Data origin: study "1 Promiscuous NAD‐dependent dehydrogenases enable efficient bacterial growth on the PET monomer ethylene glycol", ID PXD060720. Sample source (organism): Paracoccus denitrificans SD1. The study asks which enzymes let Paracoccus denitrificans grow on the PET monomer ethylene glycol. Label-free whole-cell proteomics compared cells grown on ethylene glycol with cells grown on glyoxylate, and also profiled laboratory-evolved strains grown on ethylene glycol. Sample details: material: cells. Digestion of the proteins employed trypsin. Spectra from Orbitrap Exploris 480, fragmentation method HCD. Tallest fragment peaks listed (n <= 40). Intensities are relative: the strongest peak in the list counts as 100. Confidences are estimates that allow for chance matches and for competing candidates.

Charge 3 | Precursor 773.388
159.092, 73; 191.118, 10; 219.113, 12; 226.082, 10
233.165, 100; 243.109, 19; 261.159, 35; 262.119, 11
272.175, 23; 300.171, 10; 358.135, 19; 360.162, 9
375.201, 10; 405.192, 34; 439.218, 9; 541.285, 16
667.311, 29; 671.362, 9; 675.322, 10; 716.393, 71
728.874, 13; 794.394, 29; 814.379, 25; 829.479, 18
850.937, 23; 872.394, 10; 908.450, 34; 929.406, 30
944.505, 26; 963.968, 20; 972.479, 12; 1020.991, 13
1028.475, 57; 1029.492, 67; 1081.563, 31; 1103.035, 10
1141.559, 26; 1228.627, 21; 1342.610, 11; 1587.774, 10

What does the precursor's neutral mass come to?
2317.142 Da, found by subtracting 1.00728 from the m/z and multiplying the difference by 3.

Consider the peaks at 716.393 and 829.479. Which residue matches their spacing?
The residue matching the gap of 113.086 is leucine or isoleucine (L/I), residue mass 113.084.

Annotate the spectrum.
{"233.17": "a2", "243.11": "int(NQ)", "261.16": "b2", "262.12": "int(FN)", "358.14": "int(NQD)", "375.20": "b3", "541.29": "y10^2", "671.36": "y12^2", "716.39": "y7", "728.87": "y13^2", "794.39": "y14^2", "829.48": "y8", "850.94": "y15^2", "908.45": "y16^2", "944.51": "y9", "963.97": "y17-NH3^2", "972.48": "y17^2", "1020.99": "y18-NH3^2", "1028.48": "b18-NH3^2", "1029.49": "y18^2", "1081.56": "y10", "1103.04": "y19^2", "1228.63": "y11", "1587.77": "y14"}

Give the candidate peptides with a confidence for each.
* LFNQDIMDLFHDIPNGTTVK: 99%
Likely interfering peptide: FAWIVDFPMYEK [z=2] - b2 219.11, b3 405.19, y3 439.22, y5 667.31, y6 814.38, y7 929.41, y9 1141.56